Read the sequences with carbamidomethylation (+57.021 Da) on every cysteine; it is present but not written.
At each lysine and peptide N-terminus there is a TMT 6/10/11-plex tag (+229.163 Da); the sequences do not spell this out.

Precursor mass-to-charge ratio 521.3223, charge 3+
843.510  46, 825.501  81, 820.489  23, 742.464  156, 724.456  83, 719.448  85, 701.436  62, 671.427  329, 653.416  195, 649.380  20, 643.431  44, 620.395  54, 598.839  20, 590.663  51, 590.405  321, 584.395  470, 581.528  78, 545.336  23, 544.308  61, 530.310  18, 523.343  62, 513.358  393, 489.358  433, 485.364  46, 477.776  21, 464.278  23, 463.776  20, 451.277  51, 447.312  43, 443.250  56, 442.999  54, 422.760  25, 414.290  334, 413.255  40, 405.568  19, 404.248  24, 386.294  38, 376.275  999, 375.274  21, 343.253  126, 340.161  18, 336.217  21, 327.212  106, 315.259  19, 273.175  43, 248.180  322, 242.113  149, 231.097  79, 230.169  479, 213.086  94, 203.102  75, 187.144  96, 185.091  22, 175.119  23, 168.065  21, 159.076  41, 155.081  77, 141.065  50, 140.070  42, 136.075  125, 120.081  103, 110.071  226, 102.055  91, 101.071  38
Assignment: LAVASATETLK
Certainty: 99%
Alternatives: -
Chemical formula: C64[13C]8H126N14[15N]2O21
Theoretical neutral mass: 1560.9493 Da
Intensity explained: 70%
Cleavages seen: 10 of 10
Protein: DnaJ heat shock protein family (Hsp40) member C13 (Dnajc13, D4AFX7)
Position in protein: 1626-1636
Taxon: Mus musculus
Fragment matches: {"y1": 376.275, "cleaved tag": 230.169, "b4": 584.395, "y2": 489.358, "b3": 513.358, "b2": 414.290, "b5": 671.427, "y3": 590.405, "b5-H2O": 653.416, "b6": 742.464, "b1": 343.253, "TE-H2O internal": 213.086, "immonium E": 102.055, "y4": 719.448, "b6-H2O": 724.456, "b7-H2O": 825.501, "TE internal": 231.097, "TE-CO internal": 203.102, "y4-H2O": 701.436, "AS-H2O internal": 141.065, "a3": 485.364, "b7": 843.510, "a5": 643.431, "AS internal": 159.076, "a2": 386.294, "y5": 820.489, "a1": 315.259}

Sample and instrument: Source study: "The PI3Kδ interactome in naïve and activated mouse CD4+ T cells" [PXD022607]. The sample was taken from Mus musculus. Sample details: material: CD4+ T cell blasts; extract: streptavidin affinity purification; mixed: p110δ-AviTag vs control pull-down, unstimulated vs TCR-stimulated. The digest was prepared with trypsin. Run on Q Exactive Plus, fragmented with HCD.